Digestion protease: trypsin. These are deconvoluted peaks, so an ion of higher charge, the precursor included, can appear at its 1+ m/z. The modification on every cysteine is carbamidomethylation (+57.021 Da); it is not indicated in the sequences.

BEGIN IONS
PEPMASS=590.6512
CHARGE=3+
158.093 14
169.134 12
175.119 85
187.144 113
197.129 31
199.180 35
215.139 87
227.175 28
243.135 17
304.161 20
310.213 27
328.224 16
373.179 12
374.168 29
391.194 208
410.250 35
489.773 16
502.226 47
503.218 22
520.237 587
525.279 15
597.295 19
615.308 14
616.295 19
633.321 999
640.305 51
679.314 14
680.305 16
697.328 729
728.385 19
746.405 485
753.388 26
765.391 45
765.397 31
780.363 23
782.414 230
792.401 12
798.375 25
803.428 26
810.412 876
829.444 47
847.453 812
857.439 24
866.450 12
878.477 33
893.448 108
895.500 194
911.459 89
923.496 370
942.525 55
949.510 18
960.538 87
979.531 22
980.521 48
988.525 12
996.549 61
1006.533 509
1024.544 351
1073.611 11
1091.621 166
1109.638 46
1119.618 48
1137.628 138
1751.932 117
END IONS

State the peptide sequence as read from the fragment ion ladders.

Neutral mass 1768.932 Da (precursor m/z 590.6512, 3+).

y ladder, starting at 19.018 for water plus a proton, read from the C-terminus:
y1 175.119: +156.101 = R
y2 304.161: +129.042 = E
y3 391.194: +87.033 = S
y4 520.237: +129.043 = E
y5 633.321: +113.084 = L/I
y6 746.405: +113.084 = L/I
y7 847.453: +101.048 = T
y8 960.538: +113.085 = L/I
Last y -> MH+ (whole peptide): 809.40 = an unresolved gap

Start at 1.007 (a proton) and follow the b series from the N-terminus:
b? 410.250: +409.243 = an unresolved gap
b? 525.279: +115.029 = D
b? 697.328: +172.049 = a gap that could be D + G
b? 810.412: +113.084 = L/I
b? 923.496: +113.084 = L/I
b? 1024.544: +101.048 = T
b? 1137.628: +113.084 = L/I

Partial sequence: [gap 409.243]D[gap 172.049]LLTLLESER. L stands for leucine or isoleucine, which have the same mass.

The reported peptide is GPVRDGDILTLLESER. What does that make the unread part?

409.243: GPVR, 409.244 by calculation
172.049: GD, 172.048 by calculation
Its calculated mass is 1768.932 Da, and the precursor gives 1768.932.

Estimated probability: 99%
Fragment annotation: y(1)-NH3 158.09, internal PV-CO 169.13, y(1) 175.12, internal LT-CO 187.14, internal PV 197.13, internal IL-CO 199.18, internal LT 215.14, internal IL 227.18, internal LE 243.14, y(2) 304.16, internal ILT-H2O 310.21, internal ILT 328.22, y(3)-H2O 373.18, y(3)-NH3 374.17, y(3) 391.19, b(4) 410.25, y(4)-H2O 502.23, y(4) 520.24, b(5) 525.28, y(5)-H2O 615.31, y(5)-NH3 616.30, y(5) 633.32, internal PVRDGD 640.31, b(7)-H2O 679.31, b(7)-NH3 680.31, b(7) 697.33, y(6) 746.41, a(8) 782.41, b(8)-H2O 792.40, b(8) 810.41, y(7)-H2O 829.44, y(7) 847.45, a(9) 895.50, b(9) 923.50, y(8)-H2O 942.53, y(8) 960.54, a(10) 996.55, b(10)-H2O 1006.53, b(10) 1024.54, a(11) 1109.64, b(11)-H2O 1119.62, b(11) 1137.63